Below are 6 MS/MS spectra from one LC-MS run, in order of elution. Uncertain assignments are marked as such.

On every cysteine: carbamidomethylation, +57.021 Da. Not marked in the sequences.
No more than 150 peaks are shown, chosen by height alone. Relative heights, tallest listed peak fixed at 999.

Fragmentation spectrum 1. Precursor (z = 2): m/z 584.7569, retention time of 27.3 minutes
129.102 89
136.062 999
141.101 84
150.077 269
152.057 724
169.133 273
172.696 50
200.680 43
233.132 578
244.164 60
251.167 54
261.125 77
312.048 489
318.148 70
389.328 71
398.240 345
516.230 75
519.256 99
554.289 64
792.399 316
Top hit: M(ox)IGAQSS(ph)PGPK
Probability correct: 0.70
Other candidates: M(ox)IGAQS(ph)SPGPK, probability 0.25
The peaks do not settle the modification site.
Protein match: Triple functional domain protein (TRIO, O75962) | Position in protein: 1757-1767
Explained peaks under the best match: 233.132 a2, 398.240 y4, 129.102 y1-18, 261.125 b2, 318.148 b3, 554.289 y6-98, 244.164 y2

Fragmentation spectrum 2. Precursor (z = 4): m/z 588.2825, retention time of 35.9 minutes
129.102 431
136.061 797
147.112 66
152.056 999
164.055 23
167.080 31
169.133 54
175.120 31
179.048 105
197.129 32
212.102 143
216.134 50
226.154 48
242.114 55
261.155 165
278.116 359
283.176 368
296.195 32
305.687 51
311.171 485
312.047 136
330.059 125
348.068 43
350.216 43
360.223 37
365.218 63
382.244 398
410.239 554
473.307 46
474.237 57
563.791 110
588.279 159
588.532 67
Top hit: KPS(ph)GLN(deam)GEASKSQEM(ox)VHLVNK
Probability correct: 0.75
Explained peaks: 129.102 y1-18, 261.155 y2, 588.279 prec^4, 563.791 prec-98^4, 588.532 prec^4 13C, 147.112 y1, 305.687 y5^2, 226.154 b2, 473.307 y4, 360.223 y3

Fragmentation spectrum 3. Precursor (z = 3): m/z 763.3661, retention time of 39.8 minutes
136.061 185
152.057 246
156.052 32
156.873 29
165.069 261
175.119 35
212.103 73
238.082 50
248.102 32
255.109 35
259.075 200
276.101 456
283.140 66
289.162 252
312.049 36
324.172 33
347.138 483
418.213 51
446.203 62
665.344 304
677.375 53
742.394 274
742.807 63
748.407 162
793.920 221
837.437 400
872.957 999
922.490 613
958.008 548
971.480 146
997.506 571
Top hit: M(ox)QAVASPVRPAS(ph)PSAPLQDNR
Probability correct: 0.85
Modifications: oxidation on M1 and phosphorylation on S12 | Mass error: -0.7 ppm | Bonds covered: 6 of 20 | Protein match: Filamin A-interacting protein 1-like (FILIP1L, Q4L180) | Position in protein: 1071-1091 | Specificity: one end was not made by the enzyme | Order not shown by the fragments: M1-Q2, A5-S12, P13-D19
Explained peaks: 872.957 y17-98^2, 922.490 y18-98^2, 997.506 y9, 958.008 y19-98^2, 347.138 b3, 276.101 b2, 837.437 y16-98^2, 289.162 y2, 793.920 y15-98^2, 259.075 b2-17, 971.480 y18^2, 212.103 b2-64, 283.140 b3-64, 446.203 b4, 418.213 a4, 175.119 y1

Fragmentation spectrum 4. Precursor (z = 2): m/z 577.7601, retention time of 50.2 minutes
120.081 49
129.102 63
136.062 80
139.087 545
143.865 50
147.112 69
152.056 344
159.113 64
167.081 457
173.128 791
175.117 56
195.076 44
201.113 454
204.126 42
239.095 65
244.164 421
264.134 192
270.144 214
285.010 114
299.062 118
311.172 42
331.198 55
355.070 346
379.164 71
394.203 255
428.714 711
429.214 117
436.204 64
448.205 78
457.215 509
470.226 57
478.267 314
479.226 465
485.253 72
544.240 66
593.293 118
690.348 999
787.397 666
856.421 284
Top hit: SIS(ph)PPDFSPK
Probability correct: 0.99
Modifications: phosphorylation on S3 | Mass error: -0.0 ppm | Bonds covered: 7 of 9 | Protein match: Microtubule-associated protein 1B (MAP1B, P46821) | Position in protein: 1618-1627 | Specificity: one end was not made by the enzyme | Order not shown by the fragments: S1-S3
Explained peaks: 690.348 y6, 173.128 a2, 428.714 y8-98^2, 787.397 y7, 244.164 y2, 478.267 y4, 856.421 y8-98, 394.203 y7^2, 270.144 b3-98, 593.293 y5, 429.214 y8-98^2 13C, 485.253 y9-98^2, 147.112 y1, 544.240 int(PPDFS), 129.102 y1-18, 331.198 y3, 120.081 imm F

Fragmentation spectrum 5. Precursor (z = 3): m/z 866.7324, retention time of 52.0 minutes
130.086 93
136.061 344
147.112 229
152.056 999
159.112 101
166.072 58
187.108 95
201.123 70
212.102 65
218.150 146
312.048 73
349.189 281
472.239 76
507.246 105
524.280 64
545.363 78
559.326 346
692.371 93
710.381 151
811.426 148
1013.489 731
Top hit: SVISHSVTSDMQTIEQES(ph)PIMAK
Probability correct: 0.80
Other candidates: SVISHSVTSDMQT(ph)IEQESPIMAK, probability 0.05
The peaks do not settle the modification site.
Protein match: ADP-ribosylation factor GTPase-activating protein 3 (ARFGAP3, Q9NP61) | Position in protein: 314-336
Explained peaks under the best match: 1013.489 b10, 559.326 y5, 349.189 y3, 147.112 y1, 710.381 b7, 811.426 b8, 218.150 y2, 507.246 b10^2, 159.112 a2, 187.108 b2, 692.371 b7-18, 130.086 y1-17, 472.239 int(QTIE), 201.123 y2-17, 524.280 b5

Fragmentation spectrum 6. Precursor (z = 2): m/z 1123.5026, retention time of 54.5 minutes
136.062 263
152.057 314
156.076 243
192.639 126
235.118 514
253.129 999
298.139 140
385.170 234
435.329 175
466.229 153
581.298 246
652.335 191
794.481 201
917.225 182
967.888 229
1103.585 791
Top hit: DSLSVSSNDAS(ph)PPASVASLQPH
Probability correct: 0.35
Other candidates: DSLSVSS(ph)NDASPPASVASLQPH, probability 0.05; DSLS(ph)VSSNDASPPASVASLQPH, probability 0.05; DSLSVS(ph)SNDASPPASVASLQPH, probability 0.05
The peaks do not settle the modification site.
Explained peaks under the best match: 253.129 y2, 1103.585 y11, 235.118 y2-18, 581.298 y5, 156.076 y1, 385.170 b4-18, 652.335 y6, 298.139 b3-18

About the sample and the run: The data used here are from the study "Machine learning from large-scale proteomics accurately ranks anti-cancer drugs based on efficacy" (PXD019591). Origin (species): Homo sapiens. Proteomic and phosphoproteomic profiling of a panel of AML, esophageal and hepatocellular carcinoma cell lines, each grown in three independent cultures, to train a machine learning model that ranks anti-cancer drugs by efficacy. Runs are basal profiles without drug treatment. The sample: material: cancer cell line. Cleavage enzyme: trypsin. The instrument in this experiment was Q Exactive Plus.